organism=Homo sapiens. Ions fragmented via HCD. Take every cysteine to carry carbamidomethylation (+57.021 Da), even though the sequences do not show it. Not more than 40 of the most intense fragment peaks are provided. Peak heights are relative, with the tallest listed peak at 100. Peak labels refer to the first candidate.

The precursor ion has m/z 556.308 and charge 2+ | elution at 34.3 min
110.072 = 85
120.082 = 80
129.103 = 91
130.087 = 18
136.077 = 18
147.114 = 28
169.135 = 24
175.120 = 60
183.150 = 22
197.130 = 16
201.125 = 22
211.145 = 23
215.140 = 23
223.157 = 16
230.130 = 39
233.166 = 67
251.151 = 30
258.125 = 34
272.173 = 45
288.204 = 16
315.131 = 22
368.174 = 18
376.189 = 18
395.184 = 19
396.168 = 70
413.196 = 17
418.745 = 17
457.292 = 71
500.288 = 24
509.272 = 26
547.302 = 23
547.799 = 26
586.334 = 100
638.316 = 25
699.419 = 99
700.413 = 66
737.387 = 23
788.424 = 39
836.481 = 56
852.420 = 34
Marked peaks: y1+ 175.120, y2+ 272.173, y4+ 457.292, y5+ 586.334, y6+ 699.419, y7+ 836.481, y7++ 418.745, b3+ 413.196, b2-H2O+ 258.125, b3-H2O+ 395.184, b3-NH3+ 396.168, parent-H2O++ 547.302, parent-NH3++ 547.799, internal-HL-CO 223.157, internal-HL 251.151, imm. H 110.072, imm. F 120.082
Top candidate: QFHLEGKPR - 0.99
PTMs: none
Share of listed intensity explained: 55%
Bond coverage: 6 of 8
Protein: AT-rich interactive domain-containing protein 5B (ARID5B, Q14865)
Protein's organism: Homo sapiens
Precursor neutral mass: 1110.601 Da
Order not shown by the fragments: Q1-F2, G6-K7